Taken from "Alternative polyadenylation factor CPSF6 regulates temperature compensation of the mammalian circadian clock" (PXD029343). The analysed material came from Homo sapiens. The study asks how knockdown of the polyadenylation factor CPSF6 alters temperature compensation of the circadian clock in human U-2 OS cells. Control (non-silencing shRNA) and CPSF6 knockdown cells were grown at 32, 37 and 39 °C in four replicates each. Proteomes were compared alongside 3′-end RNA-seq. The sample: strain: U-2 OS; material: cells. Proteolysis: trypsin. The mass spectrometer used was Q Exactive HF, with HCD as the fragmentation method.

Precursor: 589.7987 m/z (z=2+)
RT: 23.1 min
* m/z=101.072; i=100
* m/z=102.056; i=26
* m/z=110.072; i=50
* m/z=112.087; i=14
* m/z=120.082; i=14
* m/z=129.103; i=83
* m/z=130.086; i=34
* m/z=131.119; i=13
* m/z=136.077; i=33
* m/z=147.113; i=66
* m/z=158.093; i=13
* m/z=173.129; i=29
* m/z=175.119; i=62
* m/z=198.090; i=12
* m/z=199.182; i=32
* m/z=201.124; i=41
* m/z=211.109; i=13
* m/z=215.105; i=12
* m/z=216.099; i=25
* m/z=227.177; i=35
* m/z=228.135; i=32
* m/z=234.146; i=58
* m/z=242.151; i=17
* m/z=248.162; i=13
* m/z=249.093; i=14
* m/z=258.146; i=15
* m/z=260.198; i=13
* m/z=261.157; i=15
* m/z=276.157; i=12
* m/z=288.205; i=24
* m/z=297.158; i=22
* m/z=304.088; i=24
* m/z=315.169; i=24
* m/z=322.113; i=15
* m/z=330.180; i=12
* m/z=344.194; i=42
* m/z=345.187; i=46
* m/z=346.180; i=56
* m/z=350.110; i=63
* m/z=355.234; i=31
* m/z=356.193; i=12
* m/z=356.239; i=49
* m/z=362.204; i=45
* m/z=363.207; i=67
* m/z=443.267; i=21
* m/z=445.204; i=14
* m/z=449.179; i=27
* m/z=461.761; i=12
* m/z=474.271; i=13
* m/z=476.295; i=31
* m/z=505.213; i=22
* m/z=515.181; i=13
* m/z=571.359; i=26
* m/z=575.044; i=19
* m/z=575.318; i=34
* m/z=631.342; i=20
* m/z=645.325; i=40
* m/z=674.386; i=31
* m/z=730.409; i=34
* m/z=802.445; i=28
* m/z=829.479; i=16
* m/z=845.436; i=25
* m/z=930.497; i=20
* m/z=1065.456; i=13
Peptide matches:
- M(ox)TQQVTGELR	very likely
Modifications: oxidation on M1 | Matched intensity: 21% | Bonds covered: 7 of 9
Fragment assignments:
* m/z=101.072; i=100; id=Q immonium
* m/z=102.056; i=26; id=E immonium
* m/z=110.072; i=50; id=?
* m/z=112.087; i=14; id=R-NH3 immonium
* m/z=120.082; i=14; id=?
* m/z=129.103; i=83; id=?
* m/z=130.086; i=34; id=?
* m/z=131.119; i=13; id=?
* m/z=136.077; i=33; id=?
* m/z=147.113; i=66; id=?
* m/z=158.093; i=13; id=y1-NH3
* m/z=173.129; i=29; id=?
* m/z=175.119; i=62; id=y1
* m/z=198.090; i=12; id=?
* m/z=199.182; i=32; id=?
* m/z=201.124; i=41; id=?
* m/z=211.109; i=13; id=?
* m/z=215.105; i=12; id=?
* m/z=216.099; i=25; id=?
* m/z=227.177; i=35; id=?
* m/z=228.135; i=32; id=?
* m/z=234.146; i=58; id=?
* m/z=242.151; i=17; id=?
* m/z=248.162; i=13; id=?
* m/z=249.093; i=14; id=b2
* m/z=258.146; i=15; id=?
* m/z=260.198; i=13; id=?
* m/z=261.157; i=15; id=?
* m/z=276.157; i=12; id=?
* m/z=288.205; i=24; id=y2
* m/z=297.158; i=22; id=?
* m/z=304.088; i=24; id=?
* m/z=315.169; i=24; id=?
* m/z=322.113; i=15; id=?
* m/z=330.180; i=12; id=?
* m/z=344.194; i=42; id=?
* m/z=345.187; i=46; id=?
* m/z=346.180; i=56; id=?
* m/z=350.110; i=63; id=?
* m/z=355.234; i=31; id=?
* m/z=356.193; i=12; id=?
* m/z=356.239; i=49; id=?
* m/z=362.204; i=45; id=?
* m/z=363.207; i=67; id=?
* m/z=443.267; i=21; id=?
* m/z=445.204; i=14; id=?
* m/z=449.179; i=27; id=?
* m/z=461.761; i=12; id=?
* m/z=474.271; i=13; id=y4
* m/z=476.295; i=31; id=?
* m/z=505.213; i=22; id=b4
* m/z=515.181; i=13; id=?
* m/z=571.359; i=26; id=?
* m/z=575.044; i=19; id=?
* m/z=575.318; i=34; id=y5
* m/z=631.342; i=20; id=?
* m/z=645.325; i=40; id=?
* m/z=674.386; i=31; id=y6
* m/z=730.409; i=34; id=?
* m/z=802.445; i=28; id=y7
* m/z=829.479; i=16; id=?
* m/z=845.436; i=25; id=?
* m/z=930.497; i=20; id=y8
* m/z=1065.456; i=13; id=?